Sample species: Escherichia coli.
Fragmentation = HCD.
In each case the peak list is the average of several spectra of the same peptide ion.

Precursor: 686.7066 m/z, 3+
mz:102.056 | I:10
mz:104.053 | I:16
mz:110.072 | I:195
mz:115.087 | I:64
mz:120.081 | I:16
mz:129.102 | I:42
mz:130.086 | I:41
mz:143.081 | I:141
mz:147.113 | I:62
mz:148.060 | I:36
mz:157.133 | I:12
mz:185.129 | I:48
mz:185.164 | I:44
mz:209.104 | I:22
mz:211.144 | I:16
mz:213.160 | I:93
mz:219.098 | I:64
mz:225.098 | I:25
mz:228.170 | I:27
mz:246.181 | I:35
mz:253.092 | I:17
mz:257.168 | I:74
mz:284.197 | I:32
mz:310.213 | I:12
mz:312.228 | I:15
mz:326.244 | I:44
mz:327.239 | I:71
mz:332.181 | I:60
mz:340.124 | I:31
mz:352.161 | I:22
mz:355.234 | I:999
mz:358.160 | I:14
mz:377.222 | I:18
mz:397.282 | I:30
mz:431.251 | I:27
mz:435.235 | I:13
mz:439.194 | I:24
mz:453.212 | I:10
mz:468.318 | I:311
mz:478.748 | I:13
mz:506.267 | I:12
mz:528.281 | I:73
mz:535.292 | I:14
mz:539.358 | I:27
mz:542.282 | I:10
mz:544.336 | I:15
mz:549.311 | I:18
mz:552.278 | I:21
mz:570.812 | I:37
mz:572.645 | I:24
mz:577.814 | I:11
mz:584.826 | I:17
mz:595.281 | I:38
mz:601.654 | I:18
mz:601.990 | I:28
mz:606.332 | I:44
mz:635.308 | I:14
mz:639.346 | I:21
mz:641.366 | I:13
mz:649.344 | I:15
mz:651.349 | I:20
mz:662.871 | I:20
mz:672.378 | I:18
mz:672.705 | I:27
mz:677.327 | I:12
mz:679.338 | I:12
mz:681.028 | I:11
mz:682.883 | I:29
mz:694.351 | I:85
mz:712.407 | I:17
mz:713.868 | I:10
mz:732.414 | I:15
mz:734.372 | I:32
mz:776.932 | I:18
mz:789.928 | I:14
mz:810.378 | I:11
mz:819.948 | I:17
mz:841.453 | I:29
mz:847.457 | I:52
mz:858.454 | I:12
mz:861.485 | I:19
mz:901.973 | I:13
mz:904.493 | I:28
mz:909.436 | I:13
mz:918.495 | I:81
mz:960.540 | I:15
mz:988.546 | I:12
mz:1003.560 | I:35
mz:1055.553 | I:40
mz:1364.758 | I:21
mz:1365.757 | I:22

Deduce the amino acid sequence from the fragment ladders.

The precursor, m/z 686.7066 with charge state 3+, has neutral mass 2057.098 Da.

From the C-terminus, the y series, with water plus one proton (19.018) as its origin:
y1 147.113: +128.095 = K
y2 246.181: +99.068 = V
y3 377.222: +131.041 = M
y4 506.267: +129.045 = E
y5 635.308: +129.041 = E
y6 734.372: +99.064 = V
y7 847.457: +113.085 = L/I
y8 918.495: +71.038 = A
y9 1055.553: +137.058 = H
y 1364.758: +309.205 = residues not identified by this step
Interval from the last y ion to the full peptide (MH+): 693.35 = residues not identified by this step

b series, N-terminal end first, starting from the mass of a proton (1.007):
b 143.081: +142.074 = a mass that would fit A + A
b 595.281: +452.200 = residues not identified by this step
b 694.351: +99.070 = V
b 904.493: +210.142 = possibly L/I + P
b 1003.560: +99.067 = V

Combined: [142.074 Da][452.200 Da]V[210.142 Da]VHALVEEMVK. These steps give only the mass of each gap. I and L are not distinguished.

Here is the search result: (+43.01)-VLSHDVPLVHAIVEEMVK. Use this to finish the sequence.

(+43.01)-V accounts for the 142.074 gap (calc. 142.074).
LSHD accounts for the 452.200 gap (calc. 452.202).
PL accounts for the 210.142 gap (calc. 210.137).
Peptide mass: 2057.098 Da (calculated).

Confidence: very high, 99%
What each peak is:
  147.113 y1
  246.181 y2
  377.222 y3
  506.267 y4
  635.308 y5
  734.372 y6
  847.457 y7
  918.495 y8
  1055.553 y9
  528.281 y9 2+
  577.814 y10 2+
  1364.758 y12
  682.883 y12 2+
  732.414 y13 2+
  789.928 y14 2+
  858.454 y15 2+
  572.645 y15 3+
  901.973 y16 2+
  601.654 y16 3+
  639.346 y17 3+
  143.081 b1
  595.281 b5
  694.351 b6
  904.493 b8
  1003.560 b9
  570.812 b10 2+
  606.332 b11 2+
  662.871 b12 2+
  712.407 b13 2+
  776.932 b14 2+
  841.453 b15 2+
  129.102 y1-H2O
  130.086 y1-NH3
  115.087 a1
  228.170 a2
  681.028 prec-NH3 3+
  284.197 internal AIV
  310.213 internal VPL
  340.124 internal SHD
  352.161 internal HDV
  358.160 internal VEE
  439.194 internal SHDV
  453.212 internal LSHD
  102.056 immonium E
  104.053 immonium M
  110.072 immonium H
  601.990 y16 3+ 13C
  1365.757 y12 13C